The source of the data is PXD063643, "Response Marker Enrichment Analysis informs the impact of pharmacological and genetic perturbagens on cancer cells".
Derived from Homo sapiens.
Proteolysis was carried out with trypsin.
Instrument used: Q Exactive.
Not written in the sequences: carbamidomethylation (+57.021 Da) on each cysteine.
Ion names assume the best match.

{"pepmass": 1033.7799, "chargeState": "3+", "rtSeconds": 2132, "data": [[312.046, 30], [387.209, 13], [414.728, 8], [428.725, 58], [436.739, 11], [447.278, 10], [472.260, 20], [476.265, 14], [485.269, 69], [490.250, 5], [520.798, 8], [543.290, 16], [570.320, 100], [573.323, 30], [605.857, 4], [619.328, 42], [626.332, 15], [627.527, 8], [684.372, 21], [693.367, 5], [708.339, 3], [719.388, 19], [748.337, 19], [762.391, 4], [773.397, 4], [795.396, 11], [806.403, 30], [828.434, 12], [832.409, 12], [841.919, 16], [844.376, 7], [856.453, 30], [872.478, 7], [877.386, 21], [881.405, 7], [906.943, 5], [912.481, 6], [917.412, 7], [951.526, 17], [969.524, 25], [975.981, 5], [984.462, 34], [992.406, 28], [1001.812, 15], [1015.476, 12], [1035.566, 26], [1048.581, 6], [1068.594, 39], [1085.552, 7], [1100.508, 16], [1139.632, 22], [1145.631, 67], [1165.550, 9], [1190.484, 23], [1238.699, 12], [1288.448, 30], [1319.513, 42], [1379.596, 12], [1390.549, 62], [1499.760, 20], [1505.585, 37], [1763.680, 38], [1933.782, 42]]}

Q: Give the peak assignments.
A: 490.250 y4, 748.337 y6 +EE, 877.386 y7 +E, 992.406 y8 +D, 1288.448 y10 +S[+79.9663]E, 447.278 b4, 719.388 b7 +SGQ, 856.453 b8 +H, 428.725 b8++, 969.524 b9 +L, 485.269 b9++, 1068.594 b10 +V, 1139.632 b11 +A, 570.320 b11++, 1238.699 b12 +V, 684.372 b13++ +E, 806.403 b15++ +ED, 841.919 b16++ +A, 1190.484 y10-H3PO4, 1319.513 y11-H3PO4, 1390.549 y12-H3PO4, 1505.585 y13-H3PO4, 1763.680 y15-H3PO4, 1933.782 y17-H3PO4, 951.526 b9-H2O, 476.265 b9-H2O++

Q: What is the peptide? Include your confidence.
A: PVHISGQHLVAVEEDAES[+79.9663]EDEEEEDVK
Estimated confidence: 0.99

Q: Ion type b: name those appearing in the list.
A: b4, b7, b8, b9, b10, b11, b12, b13, b15 and b16.

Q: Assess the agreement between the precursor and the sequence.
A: Using the theoretical m/z of 1033.7820, one obtains an error of -2.0 ppm.

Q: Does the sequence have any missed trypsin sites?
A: There are none.